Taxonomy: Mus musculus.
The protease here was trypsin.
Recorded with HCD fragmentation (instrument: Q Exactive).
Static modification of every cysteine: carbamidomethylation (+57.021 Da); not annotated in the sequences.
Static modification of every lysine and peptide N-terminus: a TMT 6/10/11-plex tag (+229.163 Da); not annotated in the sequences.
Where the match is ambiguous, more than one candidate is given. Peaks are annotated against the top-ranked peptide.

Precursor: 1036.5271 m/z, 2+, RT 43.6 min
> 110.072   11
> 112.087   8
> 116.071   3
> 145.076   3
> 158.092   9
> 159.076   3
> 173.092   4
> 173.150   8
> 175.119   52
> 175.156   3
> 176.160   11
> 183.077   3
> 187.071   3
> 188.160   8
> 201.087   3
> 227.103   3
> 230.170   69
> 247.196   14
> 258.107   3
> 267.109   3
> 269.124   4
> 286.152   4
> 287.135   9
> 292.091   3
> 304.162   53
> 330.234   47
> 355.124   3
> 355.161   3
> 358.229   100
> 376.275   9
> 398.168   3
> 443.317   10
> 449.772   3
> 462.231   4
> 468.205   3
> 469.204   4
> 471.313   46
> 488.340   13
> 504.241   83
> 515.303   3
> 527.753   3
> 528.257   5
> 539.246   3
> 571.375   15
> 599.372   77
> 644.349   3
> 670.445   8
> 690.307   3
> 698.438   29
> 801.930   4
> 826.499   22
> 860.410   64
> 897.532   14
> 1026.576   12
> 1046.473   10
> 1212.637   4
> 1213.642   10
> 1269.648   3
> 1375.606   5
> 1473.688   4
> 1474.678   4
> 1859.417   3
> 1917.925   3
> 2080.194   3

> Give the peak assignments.
y1 (175.119), y2 (304.162), y4 (504.241), y6 (690.307), y8 (860.410), y10 (1046.473), y14 (1473.688), b1 (358.229), b2 (471.313), b3 (599.372), b4 (698.438), b5 (826.499), b6 (897.532), b7 (1026.576), b9 (1212.637), y1-NH3 (158.092), y2-H2O (286.152), y2-NH3 (287.135), a1 (330.234), a2 (443.317), a3 (571.375), a4 (670.445), int AD-CO (159.076), int AE-CO (173.092), int AE-H2O (183.077), int AD (187.071), int AE (201.087), int ADA (258.107), Imm-R-NH3 (112.087), intact tag (230.170)

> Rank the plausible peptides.
QLQVQAEADGLADAEER - very high, 99%

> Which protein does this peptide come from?
Myosin-4 (Myh4, Q5SX39), residues 892 to 908.

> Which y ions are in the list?
y1, y2, y4, y6, y8, y10 and y14.

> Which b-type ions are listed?
b1, b2, b3, b4, b5, b6, b7 and b9.